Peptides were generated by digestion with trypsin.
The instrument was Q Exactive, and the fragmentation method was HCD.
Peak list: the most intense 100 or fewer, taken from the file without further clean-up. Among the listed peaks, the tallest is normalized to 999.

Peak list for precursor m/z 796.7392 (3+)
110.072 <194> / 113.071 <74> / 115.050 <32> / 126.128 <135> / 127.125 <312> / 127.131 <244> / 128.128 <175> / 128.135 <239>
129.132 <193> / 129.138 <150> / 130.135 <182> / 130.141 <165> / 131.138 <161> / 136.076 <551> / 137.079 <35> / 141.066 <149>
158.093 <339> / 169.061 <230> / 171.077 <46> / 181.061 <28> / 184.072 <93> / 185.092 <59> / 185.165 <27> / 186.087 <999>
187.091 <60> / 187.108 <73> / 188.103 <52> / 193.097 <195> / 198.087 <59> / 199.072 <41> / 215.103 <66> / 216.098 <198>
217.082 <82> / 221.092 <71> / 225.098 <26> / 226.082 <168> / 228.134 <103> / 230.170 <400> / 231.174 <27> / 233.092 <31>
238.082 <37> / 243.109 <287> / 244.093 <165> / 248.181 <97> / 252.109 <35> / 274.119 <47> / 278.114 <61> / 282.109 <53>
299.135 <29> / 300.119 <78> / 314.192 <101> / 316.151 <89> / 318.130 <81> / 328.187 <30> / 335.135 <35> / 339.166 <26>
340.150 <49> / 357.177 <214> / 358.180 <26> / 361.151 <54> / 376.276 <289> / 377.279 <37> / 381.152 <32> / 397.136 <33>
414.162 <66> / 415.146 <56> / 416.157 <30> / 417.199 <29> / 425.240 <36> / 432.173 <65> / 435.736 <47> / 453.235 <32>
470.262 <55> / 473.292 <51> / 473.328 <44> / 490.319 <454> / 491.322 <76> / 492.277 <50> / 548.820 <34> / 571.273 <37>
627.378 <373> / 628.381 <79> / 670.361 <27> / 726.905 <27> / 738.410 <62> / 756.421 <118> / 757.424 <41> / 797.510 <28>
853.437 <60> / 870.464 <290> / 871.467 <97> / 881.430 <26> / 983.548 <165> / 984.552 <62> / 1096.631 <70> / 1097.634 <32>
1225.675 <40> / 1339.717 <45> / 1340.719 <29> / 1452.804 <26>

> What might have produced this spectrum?
  NAGYNTTDVLNELINEHNK[TMT6plex] (near certain, 99%)

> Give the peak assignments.
110.072: imm H, 126.128: reporter ion, 127.125: reporter ion, 127.131: reporter ion, 128.128: reporter ion, 128.135: reporter ion, 129.132: reporter ion, 129.138: reporter ion, 130.135: reporter ion, 130.141: reporter ion, 131.138: reporter ion, 136.076: imm Y, 137.079: imm Y 13C, 158.093: a2, 169.061: b2-NH3, 186.087: b2, 187.091: b2 13C, 187.108: internal-DV-CO, 188.103: internal-NT-CO, 193.097: internal-GY-CO, 198.087: internal-NT-H2O, 199.072: internal-TD-H2O, 215.103: internal-DV, 216.098: internal-NT, 217.082: internal-TD, 221.092: internal-GY, 225.098: b3-H2O, 226.082: b3-NH3, 228.134: internal-LN, 230.170: whole tag, 231.174: whole tag 13C, 243.109: b3, 244.093: internal-NE, 252.109: internal-HN, 278.114: internal-YN, 300.119: internal-TTD-H2O, 314.192: y3++, 316.151: internal-TDV, 318.130: internal-TTD, 328.187: internal-DVL, 335.135: internal-GYN, 339.166: internal-LNE-H2O, 357.177: internal-LNE, 358.180: internal-LNE 13C, 376.276: y1, 377.279: y1 13C, 381.152: internal-NEH, 417.199: internal-TTDV, 432.173: internal-NTTD, 435.736: y5++, 470.262: internal-LNEL, 473.292: y2-NH3, 490.319: y2, 491.322: y2 13C, 492.277: y6++, 548.820: y7++, 627.378: y3, 628.381: y3 13C, 670.361: y9++, 726.905: y10++, 738.410: y4-H2O, 756.421: y4, 757.424: y4 13C, 853.437: y5-NH3, 870.464: y5, 871.467: y5 13C, 983.548: y6, 984.552: y6 13C, 1096.631: y7, 1097.634: y7 13C, 1225.675: y8, 1339.717: y9, 1340.719: y9 13C, 1452.804: y10